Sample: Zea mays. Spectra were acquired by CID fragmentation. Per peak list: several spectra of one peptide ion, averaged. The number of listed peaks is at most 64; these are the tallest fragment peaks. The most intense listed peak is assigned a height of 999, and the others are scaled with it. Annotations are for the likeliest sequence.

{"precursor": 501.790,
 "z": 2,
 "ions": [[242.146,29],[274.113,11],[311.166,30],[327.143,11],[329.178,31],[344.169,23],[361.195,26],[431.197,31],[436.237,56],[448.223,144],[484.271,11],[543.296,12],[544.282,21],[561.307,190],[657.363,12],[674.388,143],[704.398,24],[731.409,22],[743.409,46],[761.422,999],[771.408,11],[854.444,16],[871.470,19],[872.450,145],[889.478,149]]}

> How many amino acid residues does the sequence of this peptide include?
The peptide is 8 residues long.

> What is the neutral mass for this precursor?
1001.565 Da, found by subtracting 1.00728 from the m/z and multiplying the difference by 2.

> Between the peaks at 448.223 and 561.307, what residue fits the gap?
Peak-to-peak difference 113.084; matches leucine or isoleucine (L/I), residue mass 113.084.

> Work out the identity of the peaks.
361.195 y2 +WR; 448.223 y3 +S; 561.307 y4 +L; 674.388 y5 +L; 761.422 y6 +S; 889.478 y7 +Q; 242.146 b2 +LQ; 329.178 b3 +S; 344.169 y2-NH3; 431.197 y3-NH3; 543.296 y4-H2O; 544.282 y4-NH3; 657.363 y5-NH3; 743.409 y6-H2O; 871.470 y7-H2O; 872.450 y7-NH3; 436.237 y7-H2O^2; 311.166 b3-H2O; 274.113 internal-SW

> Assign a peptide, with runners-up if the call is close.
LQSLLSWR
Probability: 99%
Also possible: none found

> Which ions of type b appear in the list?
b2 and b3.

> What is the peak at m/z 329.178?
m/z 329.178 represents b3, namely the first 3 residues (LQS), charge 1+.

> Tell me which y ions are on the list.
y2, y3, y4, y5, y6 and y7.

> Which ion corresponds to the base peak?
The identity of the m/z 761.422 peak is y6: the last 6 residues (SLLSWR), charge 1+.